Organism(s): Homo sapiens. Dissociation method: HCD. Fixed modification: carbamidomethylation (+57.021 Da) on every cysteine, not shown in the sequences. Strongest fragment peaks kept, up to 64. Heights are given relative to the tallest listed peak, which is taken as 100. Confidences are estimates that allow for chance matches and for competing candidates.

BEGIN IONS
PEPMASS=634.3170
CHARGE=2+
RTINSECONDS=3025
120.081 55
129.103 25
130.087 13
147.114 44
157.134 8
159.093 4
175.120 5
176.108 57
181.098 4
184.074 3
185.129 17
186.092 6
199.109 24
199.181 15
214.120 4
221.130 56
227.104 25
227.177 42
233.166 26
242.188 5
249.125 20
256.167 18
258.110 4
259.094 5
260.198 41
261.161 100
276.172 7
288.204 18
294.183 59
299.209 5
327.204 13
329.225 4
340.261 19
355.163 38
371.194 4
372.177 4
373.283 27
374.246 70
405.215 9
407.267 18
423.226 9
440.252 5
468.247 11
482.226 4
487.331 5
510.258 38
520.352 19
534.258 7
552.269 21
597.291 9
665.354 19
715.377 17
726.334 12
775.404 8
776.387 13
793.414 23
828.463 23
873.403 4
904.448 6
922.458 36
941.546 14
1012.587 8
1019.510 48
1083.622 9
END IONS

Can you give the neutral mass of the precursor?
1266.619 Da; that is (m/z − 1.00728) times 2.

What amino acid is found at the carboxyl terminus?
Lysine (K)

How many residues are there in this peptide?
10 amino acid residues.

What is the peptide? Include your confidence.
#1 FTPEQIEEFK | high

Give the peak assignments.
| m/z | ion |
|---|---|
| 120.08 | imm(F) |
| 129.10 | y1-H2O |
| 130.09 | y1-NH3 |
| 147.11 | y1 |
| 221.13 | a2 |
| 249.13 | b2 |
| 276.17 | y2-H2O |
| 294.18 | y2 |
| 355.16 | int PEQ |
| 371.19 | int EQI |
| 372.18 | int IEE |
| 405.22 | y3-H2O |
| 423.23 | y3 |
| 468.25 | int PEQI |
| 510.26 | y8^2 |
| 534.26 | y4-H2O |
| 552.27 | y4 |
| 597.29 | int PEQIE |
| 665.35 | y5 |
| 726.33 | int PEQIEE |
| 775.40 | y6-H2O |
| 776.39 | y6-NH3 |
| 793.41 | y6 |
| 904.45 | y7-H2O |
| 922.46 | y7 |
| 1019.51 | y8 |

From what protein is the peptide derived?
Myosin light chain 3 (MYL3, P08590), residues 46 to 55.